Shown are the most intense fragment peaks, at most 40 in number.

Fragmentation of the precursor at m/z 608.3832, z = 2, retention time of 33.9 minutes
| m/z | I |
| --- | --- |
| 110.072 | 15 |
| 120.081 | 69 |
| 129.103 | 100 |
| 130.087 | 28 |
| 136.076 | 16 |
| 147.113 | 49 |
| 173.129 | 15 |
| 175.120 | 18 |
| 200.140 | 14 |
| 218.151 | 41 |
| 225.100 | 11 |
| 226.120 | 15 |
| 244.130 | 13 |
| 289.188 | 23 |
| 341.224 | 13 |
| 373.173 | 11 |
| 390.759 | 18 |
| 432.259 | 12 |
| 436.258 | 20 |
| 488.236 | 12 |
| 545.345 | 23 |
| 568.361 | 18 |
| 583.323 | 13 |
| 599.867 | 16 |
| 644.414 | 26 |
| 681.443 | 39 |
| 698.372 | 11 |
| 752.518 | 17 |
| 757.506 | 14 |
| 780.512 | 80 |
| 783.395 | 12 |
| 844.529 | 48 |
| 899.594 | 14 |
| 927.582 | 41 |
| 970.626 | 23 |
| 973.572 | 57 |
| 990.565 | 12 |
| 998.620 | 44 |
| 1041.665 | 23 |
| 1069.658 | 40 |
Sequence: RLVQALVFAAK
Match probability: 0.99
Other contenders: none in contention
Molecular formula: C57H98N16O13
Precursor mass error: +1.6 ppm
Backbone bonds with an ion: 6 of 10
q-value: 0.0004
Precursor neutral mass: 1214.752 Da
Stretches of unproven order: R1-A5
Annotation:
| m/z | ion |
|---|---|
| 129.103 | y1-18 |
| 780.512 | b7 |
| 120.081 | immonium F |
| 147.113 | y1 |
| 998.620 | b9 |
| 218.151 | y2 |
| 927.582 | b8 |
| 1069.658 | b10 |
| 681.443 | b6 |
| 130.087 | y1-17 |
| 289.188 | y3 |
| 1041.665 | a10 |
| 970.626 | a9 |
| 436.258 | y4 |
| 390.759 | b7^2 |
| 568.361 | b5 |
| 752.518 | a7 |
| 599.867 | precursor-17^2 |
| 200.140 | y2-18 |
| 341.224 | b6^2 |

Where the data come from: Cleavage enzyme: trypsin. Peptides were fragmented with HCD and the spectra were recorded on Orbitrap Fusion Lumos.